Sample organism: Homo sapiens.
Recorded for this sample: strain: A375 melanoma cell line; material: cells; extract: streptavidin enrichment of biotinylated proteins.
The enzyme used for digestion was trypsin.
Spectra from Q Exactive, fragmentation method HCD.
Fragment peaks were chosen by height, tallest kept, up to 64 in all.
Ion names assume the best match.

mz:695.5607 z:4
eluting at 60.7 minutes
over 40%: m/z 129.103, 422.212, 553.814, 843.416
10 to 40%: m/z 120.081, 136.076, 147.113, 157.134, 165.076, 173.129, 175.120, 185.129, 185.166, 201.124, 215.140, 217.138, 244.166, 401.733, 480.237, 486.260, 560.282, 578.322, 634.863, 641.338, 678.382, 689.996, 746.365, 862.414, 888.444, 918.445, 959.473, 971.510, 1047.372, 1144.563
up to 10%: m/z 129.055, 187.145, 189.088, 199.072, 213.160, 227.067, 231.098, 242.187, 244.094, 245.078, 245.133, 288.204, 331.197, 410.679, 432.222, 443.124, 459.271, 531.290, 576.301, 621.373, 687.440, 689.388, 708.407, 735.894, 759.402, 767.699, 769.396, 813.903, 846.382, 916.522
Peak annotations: 175.12 [y1] | 227.07 [b2-H2O] | 245.08 [b2] | 422.21 [y7++] | 486.26 [y8++] | 578.32 [y10++] | 634.86 [y11++] | 678.38 [y12++] | 735.89 [y13++] | 746.37 [y6] | 767.70 [y20+++] | 843.42 [y7] | 971.51 [y8] | 1047.37 [b9-H2O]
Rank 1: EDSM(ox)EDRGEEDDSLAIKPPQQMSR (confidence 0.90)
Mods: oxidation on M4 | Elemental formula: C110H179N33O47S2 | Monoisotopic mass: 2778.2073 Da | Precursor error: +2.3 ppm | Bonds covered: 10 of 23